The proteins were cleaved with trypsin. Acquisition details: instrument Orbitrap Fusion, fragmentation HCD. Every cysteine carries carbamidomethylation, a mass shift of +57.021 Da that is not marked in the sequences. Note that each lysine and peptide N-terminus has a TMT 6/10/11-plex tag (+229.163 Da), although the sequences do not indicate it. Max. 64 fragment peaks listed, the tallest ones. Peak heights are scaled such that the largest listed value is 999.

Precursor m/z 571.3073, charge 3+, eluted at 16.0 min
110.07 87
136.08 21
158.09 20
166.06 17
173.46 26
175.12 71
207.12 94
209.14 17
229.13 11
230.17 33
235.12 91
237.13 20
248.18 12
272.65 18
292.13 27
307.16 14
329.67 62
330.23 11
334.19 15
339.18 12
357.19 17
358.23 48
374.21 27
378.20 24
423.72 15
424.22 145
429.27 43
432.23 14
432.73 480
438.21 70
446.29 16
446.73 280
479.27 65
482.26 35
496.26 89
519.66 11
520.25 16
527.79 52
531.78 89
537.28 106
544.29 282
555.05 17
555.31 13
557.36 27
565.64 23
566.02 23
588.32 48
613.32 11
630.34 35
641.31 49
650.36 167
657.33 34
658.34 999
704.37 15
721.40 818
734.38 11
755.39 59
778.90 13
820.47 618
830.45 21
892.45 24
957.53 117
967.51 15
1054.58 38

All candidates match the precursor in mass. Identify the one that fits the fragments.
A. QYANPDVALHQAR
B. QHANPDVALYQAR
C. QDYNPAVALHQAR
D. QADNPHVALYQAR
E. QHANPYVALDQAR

Final answer: D, QADNPHVALYQAR. Matched b and y ions stand at 3 for A, 12 for B, 3 for C, 20 for D and 3 for E.

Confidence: high
Peak annotations: imm(H) (110.07), imm(Y) (136.08), y1-NH3 (158.09), y1 (175.12), int(PH-CO) (207.12), int(HV-CO) (209.14), y2-NH3 (229.13), whole tag (230.17), int(PH) (235.12), int(HV) (237.13), int(YQ) (292.13), a1 (330.23), int(PHV) (334.19), y3-NH3 (357.19), b1 (358.23), y3 (374.21), b2 (429.27), b6-NH3++ (438.21), b6++ (446.73), y8++ (479.27), b7++ (496.26), y4-NH3 (520.25), y9++ (527.79), b8++ (531.78), y4 (537.28), b3 (544.29), parent-NH3+++ (565.64), b9++ (588.32), a4 (630.34), b4-NH3 (641.31), y5 (650.36), b4 (658.34), y6-NH3 (704.37), y6 (721.40), b5 (755.39), y7 (820.47), b6 (892.45), y8 (957.53), y9 (1054.58)